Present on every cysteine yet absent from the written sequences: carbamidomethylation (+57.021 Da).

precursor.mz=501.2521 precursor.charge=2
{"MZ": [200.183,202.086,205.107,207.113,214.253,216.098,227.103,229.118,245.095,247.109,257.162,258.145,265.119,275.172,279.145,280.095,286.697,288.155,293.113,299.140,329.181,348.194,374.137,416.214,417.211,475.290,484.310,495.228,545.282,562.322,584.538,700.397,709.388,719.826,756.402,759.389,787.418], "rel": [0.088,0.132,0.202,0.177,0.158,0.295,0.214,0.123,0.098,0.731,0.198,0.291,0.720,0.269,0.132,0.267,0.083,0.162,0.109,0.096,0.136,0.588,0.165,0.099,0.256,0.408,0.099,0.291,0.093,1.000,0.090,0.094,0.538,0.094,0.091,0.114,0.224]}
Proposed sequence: EYFSK(lac)QK
Match confidence: likely
Measured neutral mass: 1000.490 Da
Matched peaks: 562.322 is y4 | 265.119 is a2 | 709.388 is y5 | 475.290 is y3 | 258.145 is y2-NH3 | 275.172 is y2 | 257.162 is y2-H2O | 293.113 is b2 | 416.214 is int SK(lac)Q

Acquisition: Species: Homo sapiens. Conditions of this sample: strain: HepG2; material: cells; health: hepatoblastoma; genotype: wild type; extract: lysine lactylation peptide enrichment (pan anti-Kla). Proteins were subjected to digestion with trypsin. Which instrument and fragmentation? Q Exactive HF and HCD.